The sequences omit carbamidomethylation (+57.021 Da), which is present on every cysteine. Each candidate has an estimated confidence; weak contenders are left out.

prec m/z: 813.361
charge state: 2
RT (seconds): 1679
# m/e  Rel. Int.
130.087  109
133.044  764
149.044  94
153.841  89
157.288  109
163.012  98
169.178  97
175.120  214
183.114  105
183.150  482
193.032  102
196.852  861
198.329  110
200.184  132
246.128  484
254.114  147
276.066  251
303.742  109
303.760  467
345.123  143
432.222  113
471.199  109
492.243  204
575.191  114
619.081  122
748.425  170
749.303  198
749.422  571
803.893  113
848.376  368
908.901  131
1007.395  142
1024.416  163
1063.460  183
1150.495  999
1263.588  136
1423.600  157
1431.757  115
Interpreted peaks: 175.120 (y1 +R) | 432.222 (y3 +EQ) | 749.303 (y6 +SDD) | 848.376 (y7 +V) | 1063.460 (y9 +SQ) | 1150.495 (y10 +S) | 1263.588 (y11 +I) | 1423.600 (y12 +C) | 345.123 (b3-H2O) | 133.044 (imm C(cam))
Sequence: TTCISSQVSDDEQR
Match confidence: almost certain, 99%
Also possible: none found
PTMs: only the fixed ones
Molecular formula: C62H104N20O29S
Share of listed intensity explained: 36%
Species: Equus caballus

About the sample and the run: organism=Equus caballus. Sample conditions: material: dental pulp of cheek tooth; extract: guanidine hydrochloride extract. The protein sample was treated with trypsin for digestion. Instrument of acquisition: Q Exactive HF.